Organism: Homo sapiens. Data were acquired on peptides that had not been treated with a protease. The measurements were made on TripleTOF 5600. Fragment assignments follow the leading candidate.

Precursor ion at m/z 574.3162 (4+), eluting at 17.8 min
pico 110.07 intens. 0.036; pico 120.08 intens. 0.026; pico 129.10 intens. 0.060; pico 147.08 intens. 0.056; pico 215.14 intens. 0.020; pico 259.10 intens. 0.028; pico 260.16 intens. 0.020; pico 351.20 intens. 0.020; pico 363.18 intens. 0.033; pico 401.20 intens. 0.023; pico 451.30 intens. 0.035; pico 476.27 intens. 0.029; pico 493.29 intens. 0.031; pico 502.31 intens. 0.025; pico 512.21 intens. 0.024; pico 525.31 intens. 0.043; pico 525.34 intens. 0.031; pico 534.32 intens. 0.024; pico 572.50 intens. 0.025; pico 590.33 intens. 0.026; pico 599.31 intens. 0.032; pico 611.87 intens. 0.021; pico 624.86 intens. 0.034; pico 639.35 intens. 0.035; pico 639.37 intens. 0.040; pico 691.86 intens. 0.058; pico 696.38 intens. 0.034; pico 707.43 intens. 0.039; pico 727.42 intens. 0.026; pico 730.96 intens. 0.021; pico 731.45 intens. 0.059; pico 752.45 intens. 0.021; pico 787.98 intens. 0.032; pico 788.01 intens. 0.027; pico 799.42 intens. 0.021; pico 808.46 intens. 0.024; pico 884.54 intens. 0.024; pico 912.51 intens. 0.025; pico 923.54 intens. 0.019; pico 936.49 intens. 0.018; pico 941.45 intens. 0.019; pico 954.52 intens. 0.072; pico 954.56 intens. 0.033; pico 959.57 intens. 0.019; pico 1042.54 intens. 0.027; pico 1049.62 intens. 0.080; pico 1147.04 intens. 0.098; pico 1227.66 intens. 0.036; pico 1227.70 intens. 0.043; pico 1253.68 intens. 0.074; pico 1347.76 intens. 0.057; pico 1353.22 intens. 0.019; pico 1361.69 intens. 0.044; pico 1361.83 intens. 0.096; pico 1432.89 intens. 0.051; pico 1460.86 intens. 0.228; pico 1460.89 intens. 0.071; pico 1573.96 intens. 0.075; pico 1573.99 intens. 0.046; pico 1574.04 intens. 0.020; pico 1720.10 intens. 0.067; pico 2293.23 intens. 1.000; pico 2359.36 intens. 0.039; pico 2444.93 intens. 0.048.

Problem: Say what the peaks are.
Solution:
110.07  Imm-H
147.08  y_1
260.16  y_2
525.31  y_4
534.32  y_9++
590.33  y_10-NH3++
639.35  y_5
691.86  y_12++
752.45  y_6
799.42  b_7
912.51  b_8
936.49  y_8-H2O
954.52  y_8
1049.62  y_9-H2O
1227.66  b_11
1253.68  y_11

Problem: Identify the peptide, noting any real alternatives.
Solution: GQKKVEELEGEITTLNHKLQ, probability 99%